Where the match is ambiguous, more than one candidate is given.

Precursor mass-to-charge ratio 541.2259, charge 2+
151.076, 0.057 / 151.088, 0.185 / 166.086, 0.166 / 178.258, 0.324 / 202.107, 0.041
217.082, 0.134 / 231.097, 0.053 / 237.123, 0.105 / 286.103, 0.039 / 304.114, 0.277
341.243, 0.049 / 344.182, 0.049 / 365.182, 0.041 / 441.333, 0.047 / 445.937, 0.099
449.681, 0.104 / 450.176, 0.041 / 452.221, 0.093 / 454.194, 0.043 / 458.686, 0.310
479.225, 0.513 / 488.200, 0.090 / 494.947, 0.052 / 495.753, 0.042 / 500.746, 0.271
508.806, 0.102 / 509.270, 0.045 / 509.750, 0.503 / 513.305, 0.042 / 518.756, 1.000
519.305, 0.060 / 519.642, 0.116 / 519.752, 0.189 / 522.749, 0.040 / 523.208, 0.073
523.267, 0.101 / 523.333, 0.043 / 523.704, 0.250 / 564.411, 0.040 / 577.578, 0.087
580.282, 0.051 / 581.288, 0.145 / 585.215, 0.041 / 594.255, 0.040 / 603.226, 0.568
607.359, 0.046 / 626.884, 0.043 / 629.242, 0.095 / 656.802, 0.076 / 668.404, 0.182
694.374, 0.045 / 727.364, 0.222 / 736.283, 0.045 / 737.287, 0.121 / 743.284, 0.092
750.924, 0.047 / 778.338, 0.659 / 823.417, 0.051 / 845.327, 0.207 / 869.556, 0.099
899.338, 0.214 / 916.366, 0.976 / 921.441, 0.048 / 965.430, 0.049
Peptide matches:
- SESPSDNQAF, 99%
Mods: none
Calculated monoisotopic mass: 1080.4360 Da
Error: +1.2 ppm
Protein: UPF0500 protein C1orf216 (C1orf216, Q8TAB5)
Location: 62-71
Observed mass: 1080.437 Da
Fragment assignments:
b9 916.366
y7 778.338
b6 603.226
y4 479.225
b3 304.114
b9-NH3 899.338
b8 845.327
y1 166.086
b2 217.082
y2 237.123
b5 488.200
b6-H2O 585.215
y3 365.182
y5 594.255
b3-H2O 286.103

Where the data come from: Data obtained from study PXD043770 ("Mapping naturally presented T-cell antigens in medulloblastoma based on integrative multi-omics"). Source species: Homo sapiens. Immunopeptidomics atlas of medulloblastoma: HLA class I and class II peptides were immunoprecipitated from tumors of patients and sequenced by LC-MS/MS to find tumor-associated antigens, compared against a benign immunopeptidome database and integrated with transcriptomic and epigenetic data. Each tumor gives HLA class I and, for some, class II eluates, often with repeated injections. Recorded for this sample: material: brain tumor tissue; clinical group: medulloblastoma; extract: HLA class I immunoprecipitation (W6/32). Enzyme field: none; sample not digested. Fragmentation: CID; instrument: Orbitrap Fusion Lumos.